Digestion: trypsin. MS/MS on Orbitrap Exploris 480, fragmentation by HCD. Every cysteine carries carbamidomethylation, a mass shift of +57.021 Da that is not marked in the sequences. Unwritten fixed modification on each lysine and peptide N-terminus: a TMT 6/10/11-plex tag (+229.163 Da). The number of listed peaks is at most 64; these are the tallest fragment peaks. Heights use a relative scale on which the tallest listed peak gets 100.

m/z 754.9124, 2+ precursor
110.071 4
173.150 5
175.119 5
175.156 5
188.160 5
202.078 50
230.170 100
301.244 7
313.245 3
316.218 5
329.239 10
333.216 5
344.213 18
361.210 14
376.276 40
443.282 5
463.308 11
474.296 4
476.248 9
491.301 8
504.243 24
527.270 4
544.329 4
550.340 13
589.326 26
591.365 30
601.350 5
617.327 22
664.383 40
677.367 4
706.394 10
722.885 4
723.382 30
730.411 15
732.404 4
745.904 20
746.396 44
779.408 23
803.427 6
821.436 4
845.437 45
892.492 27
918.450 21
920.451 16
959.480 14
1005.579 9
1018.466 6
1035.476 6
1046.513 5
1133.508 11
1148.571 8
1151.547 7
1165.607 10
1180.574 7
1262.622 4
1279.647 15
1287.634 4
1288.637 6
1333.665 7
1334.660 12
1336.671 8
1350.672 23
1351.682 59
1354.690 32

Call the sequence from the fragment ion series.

The uncharged mass of the precursor at m/z 754.9124 (2+) is 1507.810 Da.

y series, reading in from the C-terminus, initial value water plus a proton (19.018):
y1 376.276: +357.258 = K(+229.16)
y2 463.308: +87.032 = S
y3 550.340: +87.032 = S
y4 664.383: +114.043 = N
y5 779.408: +115.025 = a mass that would fit D
y6 892.492: +113.084 = L/I
y7 1005.579: +113.087 = L/I
y8 1165.607: +160.028 = C(+57.02)
From the last y ion to the intact peptide (MH+): 343.21 = N with the terminal +229.16

Stepping through the b ions from the N-terminus, beginning from a proton (1.007):
b1 344.213: +343.206 = N with the terminal +229.16
b2 504.243: +160.030 = C(+57.02)
b3 617.327: +113.084 = L/I
b4 730.411: +113.084 = L/I
b5 845.437: +115.026 = a mass that would fit D
b6 959.480: +114.043 = N
b7 1046.513: +87.033 = S
Difference between MH+ less water and the last b ion: 444.29 = a gap, perhaps K(+229.16) + S

Reading, N- to C-terminus: NCLL{115.026}NSSK (unresolved stretches are given as masses). I and L are not distinguished.

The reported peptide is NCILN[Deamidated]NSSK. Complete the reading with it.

- N[Deamidated]: calculated 115.027, observed 115.026
The whole peptide comes to 1507.807 Da, against 1507.810 measured.

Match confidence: 99%
Marked peaks:
whole tag: 230.170
a1: 316.218
b1: 344.213
y1: 376.276
y2: 463.308
a2: 476.248
b2: 504.243
y3: 550.340
b3: 617.327
y4: 664.383
b4: 730.411
precursor-H2O^2: 745.904
precursor-NH3^2: 746.396
y5: 779.408
b5: 845.437
y6: 892.492
b6: 959.480
y7: 1005.579
b7: 1046.513
y8-NH3: 1148.571
y8: 1165.607